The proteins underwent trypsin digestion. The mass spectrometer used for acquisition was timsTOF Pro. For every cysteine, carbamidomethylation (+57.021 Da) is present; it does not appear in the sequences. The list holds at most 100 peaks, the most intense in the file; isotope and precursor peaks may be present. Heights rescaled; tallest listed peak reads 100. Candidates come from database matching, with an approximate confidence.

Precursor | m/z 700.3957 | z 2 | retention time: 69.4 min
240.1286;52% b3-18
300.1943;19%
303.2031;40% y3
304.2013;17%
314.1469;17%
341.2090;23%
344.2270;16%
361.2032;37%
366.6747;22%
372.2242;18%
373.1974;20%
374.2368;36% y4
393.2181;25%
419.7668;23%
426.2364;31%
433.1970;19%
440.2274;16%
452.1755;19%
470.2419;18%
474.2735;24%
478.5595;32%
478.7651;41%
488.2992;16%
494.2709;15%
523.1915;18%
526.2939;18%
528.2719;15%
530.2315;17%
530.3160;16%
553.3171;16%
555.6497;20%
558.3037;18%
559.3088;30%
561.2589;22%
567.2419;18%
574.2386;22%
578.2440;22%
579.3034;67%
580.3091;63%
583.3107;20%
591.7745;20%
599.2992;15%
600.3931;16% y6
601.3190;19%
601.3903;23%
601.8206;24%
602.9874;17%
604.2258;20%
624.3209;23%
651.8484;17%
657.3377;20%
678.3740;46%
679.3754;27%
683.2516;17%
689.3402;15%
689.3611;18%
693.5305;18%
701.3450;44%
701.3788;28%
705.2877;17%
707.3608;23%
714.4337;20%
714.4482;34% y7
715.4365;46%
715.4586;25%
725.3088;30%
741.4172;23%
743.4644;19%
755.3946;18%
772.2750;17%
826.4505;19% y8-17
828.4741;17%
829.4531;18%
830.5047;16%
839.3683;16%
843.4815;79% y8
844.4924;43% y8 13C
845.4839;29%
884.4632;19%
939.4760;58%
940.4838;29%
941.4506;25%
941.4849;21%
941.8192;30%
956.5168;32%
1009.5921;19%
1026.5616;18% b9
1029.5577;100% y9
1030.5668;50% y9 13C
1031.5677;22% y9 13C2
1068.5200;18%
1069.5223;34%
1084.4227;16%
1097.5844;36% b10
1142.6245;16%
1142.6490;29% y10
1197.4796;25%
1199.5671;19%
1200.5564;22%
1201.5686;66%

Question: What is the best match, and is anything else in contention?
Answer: ASVLWENLLAVGK [99%]